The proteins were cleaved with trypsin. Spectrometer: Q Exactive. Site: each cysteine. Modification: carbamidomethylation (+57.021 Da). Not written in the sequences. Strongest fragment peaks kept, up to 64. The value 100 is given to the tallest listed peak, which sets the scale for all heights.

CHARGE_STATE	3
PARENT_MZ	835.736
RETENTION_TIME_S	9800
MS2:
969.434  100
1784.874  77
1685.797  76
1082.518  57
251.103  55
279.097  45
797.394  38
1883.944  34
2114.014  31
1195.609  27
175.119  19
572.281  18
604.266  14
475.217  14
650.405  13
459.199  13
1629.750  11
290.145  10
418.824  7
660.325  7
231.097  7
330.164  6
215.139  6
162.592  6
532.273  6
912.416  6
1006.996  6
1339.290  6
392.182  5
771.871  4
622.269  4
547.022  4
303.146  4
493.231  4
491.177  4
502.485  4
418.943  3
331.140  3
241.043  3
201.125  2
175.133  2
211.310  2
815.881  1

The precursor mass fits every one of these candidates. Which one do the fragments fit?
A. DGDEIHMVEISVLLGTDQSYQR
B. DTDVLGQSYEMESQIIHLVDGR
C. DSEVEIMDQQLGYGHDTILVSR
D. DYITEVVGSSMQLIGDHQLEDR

D
The b and y ion matches total 2 for A, 2 for B, 2 for C and 18 for D.

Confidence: high, 99%
Ions assigned:
mz,ion
175.119,y1
215.139,int(IT)
231.097,int(TE)
251.103,a2
279.097,b2
290.145,y2
330.164,int(TEV)
392.182,b3
475.217,b4-H2O
493.231,b4
532.273,y4
604.266,b5-H2O
622.269,b5
660.325,y5
797.394,y6
912.416,y7
969.434,y8
1006.996,y18 2+
1082.518,y9
1195.609,y10
1685.797,y15
1784.874,y16
1883.944,y17
2114.014,y19